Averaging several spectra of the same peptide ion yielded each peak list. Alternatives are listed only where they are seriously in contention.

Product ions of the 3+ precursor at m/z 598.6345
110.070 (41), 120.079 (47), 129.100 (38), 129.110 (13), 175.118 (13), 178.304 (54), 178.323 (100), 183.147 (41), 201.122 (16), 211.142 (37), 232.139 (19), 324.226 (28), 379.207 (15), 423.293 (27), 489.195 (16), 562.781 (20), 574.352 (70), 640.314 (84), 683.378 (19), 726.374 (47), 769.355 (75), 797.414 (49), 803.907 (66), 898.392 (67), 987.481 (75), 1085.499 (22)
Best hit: PLIVMENVEEGGFFGR, probability 99%
Bonds covered: 11 of 15 | Protein match: D-alanyl-D-alanine carboxypeptidase DacC (dacC, P08506) | Species: Escherichia coli | Residues whose order the peaks leave open: P1-L2, M5-E6, G11-F13
Marked peaks: 640.314 = y6, 769.355 = y7, 898.392 = y8, 797.414 = b7, 120.079 = immonium F, 183.147 = a2, 211.142 = b2, 324.226 = b3, 423.293 = b4, 683.378 = b6, 232.139 = y2, 379.207 = y3, 175.118 = y1, 129.110 = immonium R

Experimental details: Organism: Escherichia coli. Peptides were fragmented with HCD.